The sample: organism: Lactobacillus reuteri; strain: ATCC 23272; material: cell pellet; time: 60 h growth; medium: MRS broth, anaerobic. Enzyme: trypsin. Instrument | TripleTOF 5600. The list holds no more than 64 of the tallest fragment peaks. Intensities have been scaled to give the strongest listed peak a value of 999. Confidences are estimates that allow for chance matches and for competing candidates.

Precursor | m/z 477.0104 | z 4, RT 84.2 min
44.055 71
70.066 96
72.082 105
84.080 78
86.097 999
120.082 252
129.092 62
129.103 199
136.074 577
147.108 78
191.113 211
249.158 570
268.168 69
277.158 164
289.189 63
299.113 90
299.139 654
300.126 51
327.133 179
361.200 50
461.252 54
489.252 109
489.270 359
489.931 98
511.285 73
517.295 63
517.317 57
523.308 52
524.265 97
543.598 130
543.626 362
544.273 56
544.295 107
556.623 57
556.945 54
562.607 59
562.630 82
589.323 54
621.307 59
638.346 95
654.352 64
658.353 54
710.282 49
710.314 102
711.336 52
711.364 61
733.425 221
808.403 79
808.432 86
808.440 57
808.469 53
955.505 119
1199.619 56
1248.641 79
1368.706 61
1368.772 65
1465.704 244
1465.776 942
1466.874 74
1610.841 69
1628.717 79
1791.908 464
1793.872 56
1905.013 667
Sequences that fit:
- IYYPGLKDFPGHEVAAK 0.50
- IYYPGIKDFPGHEVAAK 0.50
Mass alone cannot separate the I and L versions.
Matched peaks (best match):
70.066  imm(P)
72.082  imm(V)
84.080  imm(K-NH3)
86.097  imm(L/I)
120.082  imm(F)
129.103  y1-H2O
136.074  imm(Y)
147.108  y1
249.158  a2
268.168  int PGL
277.158  b2
289.189  y3
299.139  int YY-CO
327.133  int YY
489.270  y14+++
511.285  int PGLKD
517.295  y5
543.626  y15+++
589.323  b10-NH3++
654.352  y6
658.353  int PGLKDF
711.364  y7
808.432  y8
955.505  y9
1368.706  y13
1465.776  y14
1610.841  y15-H2O
1791.908  y16
1905.013  precursor